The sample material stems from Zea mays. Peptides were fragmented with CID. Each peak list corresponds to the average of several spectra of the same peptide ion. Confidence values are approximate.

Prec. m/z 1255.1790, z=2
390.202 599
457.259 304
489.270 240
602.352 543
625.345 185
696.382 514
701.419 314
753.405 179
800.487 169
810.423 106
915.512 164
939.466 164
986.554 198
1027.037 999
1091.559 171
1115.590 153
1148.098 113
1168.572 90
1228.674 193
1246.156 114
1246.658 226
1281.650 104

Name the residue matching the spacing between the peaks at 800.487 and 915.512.
The spacing comes out at 115.025. That corresponds to aspartate (D), residue mass 115.027.

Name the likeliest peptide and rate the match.
1. LTLEPAAGGEQTILEADVVLVSAGR, confident, 99%

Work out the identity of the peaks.
m/z 1027.037: y21^2+
m/z 390.202: y4
m/z 602.352: y6
m/z 696.382: b7
m/z 701.419: y7
m/z 457.259: b4
m/z 489.270: y5
m/z 1246.658: precursor-17^2+
m/z 986.554: y10
m/z 1228.674: y12
m/z 625.345: b6
m/z 753.405: b8
m/z 1091.559: y22^2+
m/z 800.487: y8
m/z 915.512: y9
m/z 939.466: b10
m/z 1115.590: y11
m/z 1246.156: precursor-18^2+
m/z 1148.098: y23^2+
m/z 810.423: b9
m/z 1281.650: b13
m/z 1168.572: b12